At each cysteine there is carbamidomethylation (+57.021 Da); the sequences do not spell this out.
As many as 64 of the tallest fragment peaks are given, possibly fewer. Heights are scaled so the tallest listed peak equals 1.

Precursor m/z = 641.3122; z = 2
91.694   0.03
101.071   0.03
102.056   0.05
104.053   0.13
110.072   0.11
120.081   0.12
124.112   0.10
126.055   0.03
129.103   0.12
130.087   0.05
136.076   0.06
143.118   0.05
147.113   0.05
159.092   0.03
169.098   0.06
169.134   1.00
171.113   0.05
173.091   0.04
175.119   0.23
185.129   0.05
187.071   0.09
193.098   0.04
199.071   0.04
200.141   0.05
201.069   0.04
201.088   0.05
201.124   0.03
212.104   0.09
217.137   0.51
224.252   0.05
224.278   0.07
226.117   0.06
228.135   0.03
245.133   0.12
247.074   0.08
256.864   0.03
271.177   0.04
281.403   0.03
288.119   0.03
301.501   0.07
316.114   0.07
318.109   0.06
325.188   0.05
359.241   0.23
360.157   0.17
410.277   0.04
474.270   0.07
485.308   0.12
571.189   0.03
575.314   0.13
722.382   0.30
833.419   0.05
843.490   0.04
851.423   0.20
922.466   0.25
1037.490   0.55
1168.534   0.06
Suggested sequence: LMDAEFTDALR [99%]
Mods: none
Chemical formula: C55H88N14O19S
Monoisotopic mass: 1280.6071 Da
Error: +2.2 ppm
Explained intensity: 57%
Bond coverage: 9 of 10
Order not shown by the fragments: A9-L10
Ions assigned:
1037.490 → y9
217.137 → a2
722.382 → y6
922.466 → y8
175.119 → y1
359.241 → y3
851.423 → y7
360.157 → b3
104.053 → immonium M
575.314 → y5
120.081 → immonium F
245.133 → b2
187.071 → DA internal
247.074 → MD internal
474.270 → y4
316.114 → DAE internal
1168.534 → y10
201.088 → AE internal
102.056 → immonium E
185.129 → AL internal
833.419 → y7-H2O
271.177 → y2-NH3
173.091 → AE-CO internal
288.119 → TDA internal

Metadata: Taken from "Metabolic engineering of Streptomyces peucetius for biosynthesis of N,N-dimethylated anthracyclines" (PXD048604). The sample derives from Streptomyces peucetius subsp. caesius. The protease used was trypsin. The fragmentation method was HCD, and the measurements were made on Q Exactive HF.